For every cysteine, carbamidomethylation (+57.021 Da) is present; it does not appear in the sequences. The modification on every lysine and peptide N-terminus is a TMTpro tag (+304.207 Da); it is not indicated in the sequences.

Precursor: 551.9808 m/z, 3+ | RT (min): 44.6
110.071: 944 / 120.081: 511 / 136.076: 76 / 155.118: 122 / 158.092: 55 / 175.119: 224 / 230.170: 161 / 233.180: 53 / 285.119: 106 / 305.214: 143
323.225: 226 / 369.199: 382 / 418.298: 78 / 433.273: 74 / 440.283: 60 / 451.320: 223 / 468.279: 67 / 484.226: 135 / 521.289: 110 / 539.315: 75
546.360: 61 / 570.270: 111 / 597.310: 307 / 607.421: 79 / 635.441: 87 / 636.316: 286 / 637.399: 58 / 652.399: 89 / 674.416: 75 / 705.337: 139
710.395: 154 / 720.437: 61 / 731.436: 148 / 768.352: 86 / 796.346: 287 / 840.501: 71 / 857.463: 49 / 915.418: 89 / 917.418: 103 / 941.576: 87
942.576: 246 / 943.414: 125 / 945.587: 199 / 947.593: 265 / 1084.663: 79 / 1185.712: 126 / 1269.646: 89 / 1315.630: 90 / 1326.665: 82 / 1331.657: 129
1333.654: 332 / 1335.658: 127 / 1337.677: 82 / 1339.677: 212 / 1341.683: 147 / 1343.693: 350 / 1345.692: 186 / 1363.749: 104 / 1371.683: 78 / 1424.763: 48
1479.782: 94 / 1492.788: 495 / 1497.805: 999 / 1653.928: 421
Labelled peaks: 120.081 (immonium F), 1653.928 (p), 175.119 (y1), 305.214 (whole tag), 1185.712 (b5), 570.270 (y4), 917.418 (y7), 1084.663 (b4), 136.076 (immonium Y), 158.092 (y1-NH3)
Best hit: KFAETYMR
Probability: 90%
Close rivals: nothing close
Modified residues: only the fixed ones; Chemical formula: C63[13C]14H122N14[15N]4O19S; Precursor mass error: +0.0 ppm; Bonds covered: 4 of 7; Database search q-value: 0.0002; Species: Rattus norvegicus; Observed mass: 1652.921 Da; Residues whose order the peaks leave open: F2-E4, Y6-M7

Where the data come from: Source organism: Rattus norvegicus. Sample details: material: hippocampus; time: young adult (8 weeks old at start); tmt mix: ethanol gavage and water gavage rats; fraction: 14. Proteolytic enzyme: trypsin. For these measurements the instrument was Q Exactive HF.